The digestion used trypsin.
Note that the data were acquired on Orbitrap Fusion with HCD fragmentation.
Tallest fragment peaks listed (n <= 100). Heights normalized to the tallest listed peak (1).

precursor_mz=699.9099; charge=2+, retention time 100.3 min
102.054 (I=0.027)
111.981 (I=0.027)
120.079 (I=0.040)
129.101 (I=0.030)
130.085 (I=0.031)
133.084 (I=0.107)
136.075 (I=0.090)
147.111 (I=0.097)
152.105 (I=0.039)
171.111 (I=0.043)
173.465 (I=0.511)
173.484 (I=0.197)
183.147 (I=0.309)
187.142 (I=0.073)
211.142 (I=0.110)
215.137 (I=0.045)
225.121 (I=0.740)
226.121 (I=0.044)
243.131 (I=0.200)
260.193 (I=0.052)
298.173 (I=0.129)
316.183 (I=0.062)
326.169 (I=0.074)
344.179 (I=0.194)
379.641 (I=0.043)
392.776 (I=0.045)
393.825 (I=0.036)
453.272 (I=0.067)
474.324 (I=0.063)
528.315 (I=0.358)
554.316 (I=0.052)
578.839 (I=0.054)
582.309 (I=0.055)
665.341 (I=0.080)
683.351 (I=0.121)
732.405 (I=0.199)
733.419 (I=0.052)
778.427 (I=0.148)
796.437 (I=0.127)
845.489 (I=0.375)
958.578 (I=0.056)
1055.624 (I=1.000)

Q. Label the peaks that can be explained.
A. 1055.62 y9; 225.12 b2-H2O; 845.49 y7; 528.32 y9(2+); 183.15 int(PI-CO); 243.13 b2; 732.41 y6; 344.18 b3; 778.43 b7-H2O; 796.44 b7; 683.35 int(PILEET); 211.14 int(PI); 147.11 y1; 326.17 b3-H2O; 474.32 y4; 316.18 a3; 958.58 y8; 582.31 int(PILEE); 578.84 y10(2+); 554.32 b5; 260.19 y2; 215.14 a2; 130.09 y1-NH3; 129.10 y1-H2O; 102.05 a1

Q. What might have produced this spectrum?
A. [Acetyl]-SLTPILEETLIK
How sure: 99%
Competing matches: nothing close

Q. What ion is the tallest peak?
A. The ion y9 gives the peak at m/z 1055.624; it corresponds to the last 9 residues (PILEETLIK), charge 1+.

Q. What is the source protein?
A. Tyrosine-protein kinase (H4Q32_026792, A0ABQ8L0D1), residues 2 to 13.

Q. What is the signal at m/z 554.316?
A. The signal at m/z 554.316 is annotated b5: the first 5 residues (SLTPI), charge 1+.

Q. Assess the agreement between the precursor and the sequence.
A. By calculation the m/z is 699.9082, which means an error of +2.5 ppm.